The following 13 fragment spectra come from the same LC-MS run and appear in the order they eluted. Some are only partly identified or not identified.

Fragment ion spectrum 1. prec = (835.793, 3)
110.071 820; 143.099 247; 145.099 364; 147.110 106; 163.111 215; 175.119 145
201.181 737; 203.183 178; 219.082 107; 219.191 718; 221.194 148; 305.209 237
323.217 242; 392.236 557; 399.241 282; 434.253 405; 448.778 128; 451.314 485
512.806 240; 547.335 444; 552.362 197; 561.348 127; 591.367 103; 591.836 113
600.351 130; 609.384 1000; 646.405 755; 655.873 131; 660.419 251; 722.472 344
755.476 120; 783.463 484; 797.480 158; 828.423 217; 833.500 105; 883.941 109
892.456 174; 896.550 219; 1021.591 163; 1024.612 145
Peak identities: 451.314 y1 +K[+304.2054], 552.362 y2 +T, 609.384 y3 +G, 722.472 y4 +I, 1021.591 y7 +GNQ, 434.253 b1 +[+304.2054]-E, 547.335 b2 +I, 646.405 b3 +V, 783.463 b4 +H, 392.236 b4²⁺, 896.550 b5 +I, 448.778 b5²⁺, 1024.612 b6 +Q, 512.806 b6²⁺, 591.836 b8²⁺ +TG, 655.873 b9²⁺ +Q, 828.423 b12²⁺ +C[+71.0371]GN, 892.456 b13²⁺ +Q, 591.367 y3-H2O, 833.500 y5-NH3, 883.941 b13-NH3²⁺, 110.071 imm. H, 305.209 cleaved tag
Best match: [+304.2054]-EIVHIQTGQC[+71.0371]GNQIGTK[+304.2054] [90%]
Intensity explained: 64%; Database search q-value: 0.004; Precursor neutral mass: 2504.357 Da; Residues the ladder does not order: T7-G8, G11-N12

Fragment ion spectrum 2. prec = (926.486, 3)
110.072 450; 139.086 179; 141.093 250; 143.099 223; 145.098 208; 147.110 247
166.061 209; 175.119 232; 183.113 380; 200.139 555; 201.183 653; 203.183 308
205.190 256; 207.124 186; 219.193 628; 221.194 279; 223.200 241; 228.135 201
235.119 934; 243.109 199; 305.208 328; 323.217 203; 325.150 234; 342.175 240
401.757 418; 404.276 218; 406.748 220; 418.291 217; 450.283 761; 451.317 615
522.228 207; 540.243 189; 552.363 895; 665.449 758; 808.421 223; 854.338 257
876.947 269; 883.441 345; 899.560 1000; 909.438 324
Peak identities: 451.317 y1 +K[+304.2054], 552.363 y2 +T, 665.449 y3 +L, 401.757 y4²⁺ +H, 899.560 y5 +P, 450.283 y5²⁺, 808.421 y13²⁺, 876.947 y14²⁺ +H, 228.135 b2 +QV, 342.175 b3 +N, 325.150 b3-NH3, 540.243 b5-NH3, 200.139 a2, 207.124 internal-PH-CO, 235.119 internal-PH, 243.109 internal-NQ, 110.072 imm. H
Best match: QVNQSLLELHGTASGNNDPHLTK[+304.2054] [90%]
Intensity explained: 55%; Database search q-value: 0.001; Precursor neutral mass: 2776.436 Da; Residues the ladder does not order: Q1-V2, Q4-L9, G11-D18

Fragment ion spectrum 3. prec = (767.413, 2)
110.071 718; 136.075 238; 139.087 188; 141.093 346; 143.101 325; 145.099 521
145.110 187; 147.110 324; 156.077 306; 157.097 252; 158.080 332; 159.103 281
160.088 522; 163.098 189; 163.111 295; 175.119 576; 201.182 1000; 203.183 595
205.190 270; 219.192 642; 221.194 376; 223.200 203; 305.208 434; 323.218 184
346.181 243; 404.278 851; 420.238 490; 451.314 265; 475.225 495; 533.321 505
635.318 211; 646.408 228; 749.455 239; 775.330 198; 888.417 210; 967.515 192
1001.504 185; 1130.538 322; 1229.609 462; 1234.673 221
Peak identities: 175.119 y1 +R, 346.181 y3 +GN, 475.225 y4 +Q[+0.9840], 775.330 y7 +AND, 888.417 y8 +I, 1001.504 y9 +I, 1130.538 y10 +E, 404.278 b1 +[+304.2054]-V, 533.321 b2 +E, 646.408 b3 +I
Best match: [+304.2054]-VEIIANDQ[+0.9840]GNR [75%]; else [+304.2054]-VEIIANDQGN[+0.9840]R [25%]
Precursor neutral mass: 1532.811 Da

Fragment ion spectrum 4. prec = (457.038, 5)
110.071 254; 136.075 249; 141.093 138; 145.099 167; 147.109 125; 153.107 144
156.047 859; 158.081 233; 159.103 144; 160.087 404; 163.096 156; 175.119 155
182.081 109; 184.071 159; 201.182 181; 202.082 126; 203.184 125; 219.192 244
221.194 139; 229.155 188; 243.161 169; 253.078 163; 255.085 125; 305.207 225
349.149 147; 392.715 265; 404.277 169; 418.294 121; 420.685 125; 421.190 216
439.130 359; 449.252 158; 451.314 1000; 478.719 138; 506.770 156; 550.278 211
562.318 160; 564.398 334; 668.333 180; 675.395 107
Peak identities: 175.119 y1 +R, 550.278 y4 +THH, 478.719 y7²⁺ +DYQ, 404.277 b1 +[+304.2054]-V, 392.715 b4²⁺ +HEN, 449.252 b5²⁺ +L, 506.770 b6²⁺ +N[+0.9840], 110.071 imm. H, 136.075 imm. Y
Best match: [+304.2054]-VHENLN[+0.9840]SIIDYQTHHR [30%]; else none of these [70%]
Precursor neutral mass: 2280.154 Da

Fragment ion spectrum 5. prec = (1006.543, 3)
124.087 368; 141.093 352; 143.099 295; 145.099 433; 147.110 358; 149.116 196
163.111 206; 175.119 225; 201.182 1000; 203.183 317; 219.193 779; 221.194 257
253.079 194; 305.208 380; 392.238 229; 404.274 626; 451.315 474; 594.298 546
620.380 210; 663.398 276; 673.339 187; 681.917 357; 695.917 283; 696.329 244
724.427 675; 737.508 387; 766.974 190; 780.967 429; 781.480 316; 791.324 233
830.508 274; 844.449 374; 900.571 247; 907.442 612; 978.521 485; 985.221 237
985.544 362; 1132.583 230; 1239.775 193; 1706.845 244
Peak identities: 451.315 y1 +K[+304.2054], 737.508 b1 +[+304.2054]-K[+304.2054], 900.571 b2 +Y, 1239.775 b5 +PIE, 620.380 b5²⁺, 830.508 b9²⁺, 663.398 y3-CH4SO
Best match: [+304.2054]-K[+304.2054]YPIEHGIITNWDDM[+15.9949]EK[+304.2054] [45%]; else none of these [55%]
Precursor neutral mass: 3016.607 Da

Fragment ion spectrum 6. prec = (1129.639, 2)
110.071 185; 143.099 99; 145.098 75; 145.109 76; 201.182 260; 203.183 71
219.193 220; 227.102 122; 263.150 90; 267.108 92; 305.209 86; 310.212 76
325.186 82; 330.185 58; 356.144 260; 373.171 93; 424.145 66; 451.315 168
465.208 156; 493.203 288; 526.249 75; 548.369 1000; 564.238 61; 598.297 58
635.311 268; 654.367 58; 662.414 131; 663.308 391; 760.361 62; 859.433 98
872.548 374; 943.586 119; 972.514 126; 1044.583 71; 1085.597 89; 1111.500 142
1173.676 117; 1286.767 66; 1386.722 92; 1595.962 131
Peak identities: 451.315 y1 +K[+304.2054], 548.369 y2 +P, 662.414 y3 +N, 872.548 y5 +PL, 943.586 y6 +A, 1173.676 y8 +TE, 1286.767 y9 +L, 1595.962 y12 +PVL, 1044.583 y16²⁺, 526.249 b5, 663.308 b6 +H, 760.361 b7 +P, 859.433 b8 +V, 972.514 b9 +L, 1085.597 b10 +L, 1386.722 b13 +TEA, 635.311 a6, 227.102 internal-PE, 267.108 internal-EH, 310.212 internal-PVL, 325.186 internal-PLN, 356.144 internal-PEE, 493.203 internal-PEEH, 110.071 imm. H, 305.209 cleaved tag
Best match: VAPEEHPVLLTEAPLNPK[+304.2054] [99%]
Intensity explained: 74%; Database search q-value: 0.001; Precursor neutral mass: 2257.263 Da; Residues the ladder does not order: V1-A2, P3-E5, T11-E12, P14-L15

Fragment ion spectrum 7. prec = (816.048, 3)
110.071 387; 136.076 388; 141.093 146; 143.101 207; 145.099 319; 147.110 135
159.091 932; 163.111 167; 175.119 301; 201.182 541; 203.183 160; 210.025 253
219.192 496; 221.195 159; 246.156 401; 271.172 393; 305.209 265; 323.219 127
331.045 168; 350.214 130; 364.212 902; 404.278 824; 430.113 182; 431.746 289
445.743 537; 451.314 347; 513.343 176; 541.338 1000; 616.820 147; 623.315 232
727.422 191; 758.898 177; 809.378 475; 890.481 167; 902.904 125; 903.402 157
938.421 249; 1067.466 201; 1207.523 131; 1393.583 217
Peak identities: 175.119 y1 +R, 246.156 y2 +A, 623.315 y5 +FTE, 809.378 y7 +GE, 938.421 y8 +E, 1067.466 y9 +E, 404.278 b1 +[+304.2054]-V, 541.338 b2 +H, 271.172 b2²⁺, 727.422 b3 +W, 364.212 b3²⁺, 890.481 b4 +Y, 445.743 b4²⁺, 616.820 b8²⁺, 1207.523 y11-CH4SO, 1393.583 y13-CH4SO, 903.402 b13-H2O²⁺, 513.343 a2, 110.071 imm. H, 136.076 imm. Y, 159.091 imm. W
Best match: [+304.2054]-VHWYVGEGM[+15.9949]EEGEFTEAR [99%]
Intensity explained: 66%; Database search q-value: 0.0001; Precursor neutral mass: 2445.122 Da; Residues the ladder does not order: V5-G8, G12-E13, F14-E16

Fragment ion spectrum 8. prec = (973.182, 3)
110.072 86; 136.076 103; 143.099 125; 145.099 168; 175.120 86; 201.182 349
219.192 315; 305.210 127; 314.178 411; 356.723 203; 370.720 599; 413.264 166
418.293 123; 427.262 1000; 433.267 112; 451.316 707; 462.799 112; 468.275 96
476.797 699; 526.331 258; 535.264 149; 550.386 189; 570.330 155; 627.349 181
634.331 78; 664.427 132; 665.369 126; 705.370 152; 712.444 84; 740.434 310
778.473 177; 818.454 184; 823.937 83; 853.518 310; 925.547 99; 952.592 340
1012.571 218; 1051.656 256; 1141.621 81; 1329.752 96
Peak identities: 451.316 y1 +K[+304.2054], 550.386 y2 +V, 664.427 y3 +N, 778.473 y4 +N, 925.547 y5 +F, 1012.571 y6 +S, 1141.621 y7 +E, 433.267 b2 +[+304.2054]-GA, 570.330 b3 +H, 627.349 b4 +G, 314.178 b4²⁺, 740.434 b5 +I, 370.720 b5²⁺, 853.518 b6 +I, 427.262 b6²⁺, 952.592 b7 +V, 476.797 b7²⁺, 1051.656 b8 +V, 526.331 b8²⁺, 1329.752 b10 +YD, 665.369 b10²⁺, 823.937 b13²⁺ +TTD, 712.444 a5, 110.072 imm. H, 136.076 imm. Y, 305.210 cleaved tag
Best match: [+304.2054]-GAHGIIVVYDTTDQESFNNVK[+304.2054] at M+2 [95%]; else [+304.2054]-GAHGIIVVYDTTDQ[+0.9840]ESFNNVK[+304.2054] at M+1 [5%]
Intensity explained: 75%; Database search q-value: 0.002; Precursor neutral mass: 2916.524 Da (M+2 peak); Residues the ladder does not order: G1-A2, Y9-D10, T11-D13

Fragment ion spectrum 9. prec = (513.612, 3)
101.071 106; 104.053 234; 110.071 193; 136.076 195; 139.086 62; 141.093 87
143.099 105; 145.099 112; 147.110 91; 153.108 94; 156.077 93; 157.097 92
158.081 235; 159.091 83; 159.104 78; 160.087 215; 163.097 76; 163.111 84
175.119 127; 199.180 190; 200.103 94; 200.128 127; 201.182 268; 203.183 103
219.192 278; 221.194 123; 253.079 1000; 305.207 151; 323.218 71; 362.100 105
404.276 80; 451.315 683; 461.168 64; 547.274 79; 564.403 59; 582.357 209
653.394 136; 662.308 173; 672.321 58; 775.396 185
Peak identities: 451.315 y1 +K[+304.2054], 582.357 y2 +M, 653.394 y3 +A, 199.180 a2, 362.100 internal-DDM, 461.168 internal-DDMV, 101.071 imm. Q, 104.053 imm. M
Best match: LIDDMVAQAMK[+304.2054] [70%]; else none of these [30%]
Precursor neutral mass: 1537.814 Da

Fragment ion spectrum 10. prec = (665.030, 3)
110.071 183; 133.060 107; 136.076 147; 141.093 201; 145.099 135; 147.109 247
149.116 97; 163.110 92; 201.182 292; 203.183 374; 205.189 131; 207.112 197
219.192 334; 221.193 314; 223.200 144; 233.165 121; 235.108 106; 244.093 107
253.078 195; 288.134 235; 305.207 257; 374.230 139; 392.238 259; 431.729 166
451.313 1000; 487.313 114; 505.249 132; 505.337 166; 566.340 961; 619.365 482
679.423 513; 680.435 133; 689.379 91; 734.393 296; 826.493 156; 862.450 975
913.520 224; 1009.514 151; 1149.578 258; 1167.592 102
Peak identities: 451.313 y1 +K[+304.2054], 566.340 y2 +D, 679.423 y3 +I, 826.493 y4 +F, 913.520 y5 +S, 392.238 b1 +[+304.2054]-S, 619.365 b3 +LN, 734.393 b4 +N[+0.9840], 862.450 b5 +Q, 1009.514 b6 +F, 1167.592 b8 +AS, 487.313 b2-H2O, 1149.578 b8-H2O, 244.093 internal-N[+0.9840]Q, 305.207 cleaved tag
Best match: [+304.2054]-SLNN[+0.9840]QFASFIDK[+304.2054] [98%]
Intensity explained: 57%; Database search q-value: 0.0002; Organism: Homo sapiens; Precursor neutral mass: 1992.068 Da; Residues the ladder does not order: L2-N3

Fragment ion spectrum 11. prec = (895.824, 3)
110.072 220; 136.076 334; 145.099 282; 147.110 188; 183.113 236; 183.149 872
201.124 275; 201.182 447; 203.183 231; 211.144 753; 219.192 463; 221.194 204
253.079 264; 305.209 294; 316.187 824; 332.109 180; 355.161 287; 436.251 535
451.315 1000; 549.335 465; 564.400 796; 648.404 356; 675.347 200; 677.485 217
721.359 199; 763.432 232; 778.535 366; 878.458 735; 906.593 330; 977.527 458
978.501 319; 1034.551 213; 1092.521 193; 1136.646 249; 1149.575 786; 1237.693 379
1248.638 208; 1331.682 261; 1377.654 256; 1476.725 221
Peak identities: 451.315 y1 +K[+304.2054], 564.400 y2 +L, 677.485 y3 +I, 778.535 y4 +T, 906.593 y6 +GA, 1136.646 y8 +N[+0.9840]D, 1237.693 y9 +T, 436.251 b1 +[+304.2054]-M, 549.335 b2 +I, 648.404 b3 +V, 763.432 b4 +D, 878.458 b5 +D, 977.527 b6 +V, 1034.551 b7 +G, 1149.575 b8 +D, 1248.638 b9 +V, 1331.682 b10-H2O, 183.113 internal-VT-H2O, 201.124 internal-VT, 332.109 internal-TN[+0.9840]D
Best match: [+304.2054]-MIVDDVGDVTVTN[+0.9840]DGATILK[+304.2054] [90%]
Intensity explained: 54%; Organism: Penaeus vannamei; Precursor neutral mass: 2684.450 Da; Residues the ladder does not order: T10-V11, N13-D14, G15-A16

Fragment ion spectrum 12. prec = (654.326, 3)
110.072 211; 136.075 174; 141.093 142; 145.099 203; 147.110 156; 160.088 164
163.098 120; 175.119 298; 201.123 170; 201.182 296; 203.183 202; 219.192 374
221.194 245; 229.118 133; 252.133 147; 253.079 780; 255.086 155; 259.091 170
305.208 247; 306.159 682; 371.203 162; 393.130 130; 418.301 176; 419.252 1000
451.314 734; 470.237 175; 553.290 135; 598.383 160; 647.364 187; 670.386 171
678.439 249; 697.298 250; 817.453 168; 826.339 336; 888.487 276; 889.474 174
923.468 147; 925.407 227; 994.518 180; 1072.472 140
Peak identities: 175.119 y1 +R, 306.159 y2 +M, 697.298 y5 +FED, 826.339 y6 +E, 925.407 y7 +V, 1072.472 y8 +F, 419.252 b1 +[+304.2054]-N, 670.386 b4 +PPG, 817.453 b5 +F, 888.487 b6 +A, 252.133 internal-PPG, 470.237 internal-PPGFA
Best match: [+304.2054]-NPPGFAFVEFEDMR at M+1 [99%]
Intensity explained: 38%; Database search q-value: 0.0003; Organism: Penaeus vannamei; Precursor neutral mass: 1959.956 Da (M+1 peak); Residues the ladder does not order: P2-G4, F10-D12

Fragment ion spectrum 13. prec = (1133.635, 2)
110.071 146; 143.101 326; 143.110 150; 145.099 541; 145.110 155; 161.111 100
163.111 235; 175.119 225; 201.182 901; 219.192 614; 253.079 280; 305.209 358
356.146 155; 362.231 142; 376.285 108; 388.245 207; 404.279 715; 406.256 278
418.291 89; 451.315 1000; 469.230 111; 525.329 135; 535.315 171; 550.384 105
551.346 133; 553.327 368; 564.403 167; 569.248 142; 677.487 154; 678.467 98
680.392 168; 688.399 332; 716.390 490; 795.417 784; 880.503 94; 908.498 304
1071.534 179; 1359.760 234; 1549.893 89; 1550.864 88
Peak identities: 451.315 y1 +K[+304.2054], 564.403 y2 +I, 677.487 y3 +L, 1549.893 y11, 406.256 b1 +[+304.2054]-T, 553.327 b2 +F, 716.390 b3 +Y, 1071.534 b6 +PEE, 535.315 b2-H2O, 525.329 a2, 688.399 a3, 356.146 internal-PEE, 469.230 internal-PEEI
Best match: [+304.2054]-TFYPEEISSMVLIK[+304.2054] at M+1 [99%]
Intensity explained: 33%; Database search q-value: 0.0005; Precursor neutral mass: 2265.255 Da (M+1 peak); Residues the ladder does not order: P4-E6, I7-V11

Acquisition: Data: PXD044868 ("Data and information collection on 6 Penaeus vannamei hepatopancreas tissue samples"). Sample from Penaeus vannamei. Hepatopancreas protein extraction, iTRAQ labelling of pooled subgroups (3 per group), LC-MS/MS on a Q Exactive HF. Conditions of this sample: material: hepatopancreas; treatment: white spot syndrome virus infection; time: 12 h post infection. The protein sample was treated with trypsin for digestion. Instrument used: Q Exactive HF.